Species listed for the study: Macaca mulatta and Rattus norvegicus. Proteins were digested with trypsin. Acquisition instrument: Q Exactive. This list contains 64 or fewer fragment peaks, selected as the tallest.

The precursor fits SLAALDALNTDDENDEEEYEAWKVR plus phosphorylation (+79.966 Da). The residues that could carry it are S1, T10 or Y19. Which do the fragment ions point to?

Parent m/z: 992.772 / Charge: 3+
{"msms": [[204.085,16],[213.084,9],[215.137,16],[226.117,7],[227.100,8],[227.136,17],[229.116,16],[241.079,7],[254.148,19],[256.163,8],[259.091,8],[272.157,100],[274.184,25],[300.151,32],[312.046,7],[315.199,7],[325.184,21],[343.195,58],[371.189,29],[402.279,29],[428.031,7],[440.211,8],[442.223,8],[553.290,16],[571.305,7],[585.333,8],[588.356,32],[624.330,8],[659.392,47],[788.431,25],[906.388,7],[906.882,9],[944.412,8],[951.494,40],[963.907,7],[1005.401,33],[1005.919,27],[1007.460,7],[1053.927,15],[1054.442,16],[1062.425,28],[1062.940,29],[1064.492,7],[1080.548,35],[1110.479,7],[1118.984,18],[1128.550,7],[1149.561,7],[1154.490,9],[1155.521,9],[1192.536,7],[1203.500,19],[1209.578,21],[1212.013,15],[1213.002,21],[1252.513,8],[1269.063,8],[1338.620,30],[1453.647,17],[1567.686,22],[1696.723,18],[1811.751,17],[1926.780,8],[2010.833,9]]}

Fits T10, not S1: b3 at 272.157, b4 at 343.195 and b6 at 571.305. y7 at 951.494, y8 at 1080.548 and y10 at 1338.620 can be matched with the modification on T10, but not with it on Y19. The position is T10, as in SLAALDALNT(+79.97)DDENDEEEYEAWKVR.

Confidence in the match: probable, 90%
Annotation: y2 +VR at 274.18; y3 +K at 402.28; y4 +W at 588.36; y5 +A at 659.39; y6 +E at 788.43; y7 +Y at 951.49; y8 +E at 1080.55; y9 +E at 1209.58; y10 +E at 1338.62; y11 +D at 1453.65; y12 +N at 1567.69; y13 +E at 1696.72; y14 +D at 1811.75; y14++ at 906.39; y15 +D at 1926.78; b3 +SLA at 272.16; b4 +A at 343.20; b6 +LD at 571.31; y16-H3PO4++ at 1005.40; y17-H3PO4++ at 1062.43; y18-H3PO4++ at 1118.98; y19-H3PO4++ at 1154.49; y20-H3PO4++ at 1212.01; b3-H2O at 254.15; b4-H2O at 325.18; b6-H2O at 553.29; b7-H2O at 624.33; a4 at 315.20; internal LD at 229.12; internal EE-H2O at 241.08; internal LAA at 256.16; internal EE at 259.09; internal ALD at 300.15; internal AALD at 371.19; y14++ isotope at 906.88